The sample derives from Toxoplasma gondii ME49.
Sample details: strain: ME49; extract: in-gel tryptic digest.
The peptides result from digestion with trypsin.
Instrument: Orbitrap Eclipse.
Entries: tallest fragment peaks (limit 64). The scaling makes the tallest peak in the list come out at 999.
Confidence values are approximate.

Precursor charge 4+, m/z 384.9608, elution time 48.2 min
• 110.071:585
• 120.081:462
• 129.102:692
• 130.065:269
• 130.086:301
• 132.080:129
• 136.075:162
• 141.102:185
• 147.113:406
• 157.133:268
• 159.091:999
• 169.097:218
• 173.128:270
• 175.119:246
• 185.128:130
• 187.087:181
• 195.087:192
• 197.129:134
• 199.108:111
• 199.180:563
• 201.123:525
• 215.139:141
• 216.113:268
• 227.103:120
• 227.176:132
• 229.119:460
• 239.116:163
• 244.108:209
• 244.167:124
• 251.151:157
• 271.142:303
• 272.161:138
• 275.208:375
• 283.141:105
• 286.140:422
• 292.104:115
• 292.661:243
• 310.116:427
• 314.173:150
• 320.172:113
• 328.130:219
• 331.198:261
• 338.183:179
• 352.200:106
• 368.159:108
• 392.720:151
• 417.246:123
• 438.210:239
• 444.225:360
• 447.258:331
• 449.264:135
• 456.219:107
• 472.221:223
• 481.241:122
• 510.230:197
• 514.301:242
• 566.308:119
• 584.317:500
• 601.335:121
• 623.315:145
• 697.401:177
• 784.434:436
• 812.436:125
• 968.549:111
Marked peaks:
147.113,y1 +K
275.208,y2 +K
447.258,y4 +GD
584.317,y5 +H
292.661,y5^2
697.401,y6 +L
784.434,y7 +S
392.720,y7^2
449.264,y8^2 +L
968.549,y9 +A
229.119,b2 +VE
286.140,b3 +G
472.221,b4 +W
129.102,y1-18
130.086,y1-17
566.308,y5-18
201.123,a2
444.225,a4
141.102,internal-PA-28
157.133,internal-AL-28
169.097,internal-PA
185.128,internal-AL
195.087,internal-HG
216.113,internal-GW-28
244.108,internal-GW
251.151,internal-LH
272.161,internal-ALS
310.116,internal-HGD
320.172,internal-SLH-18
338.183,internal-SLH
438.210,internal-HGDK
110.071,imm(H)
159.091,imm(W)
Putative peptide: VEGWPALSLHGDKK
How sure: 99%
Mods: none
Molecular formula: C70H109N19O20
Calculated monoisotopic mass: 1535.8096 Da
Mass error: +2.9 ppm
Cleavages seen: 11 of 13
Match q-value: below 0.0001
Protein match: RNA helicase (DDX17, S8EZK1)
Organism: Toxoplasma gondii
Measured neutral mass: 1535.814 Da
Residues the ladder does not order: V1-E2, G11-D12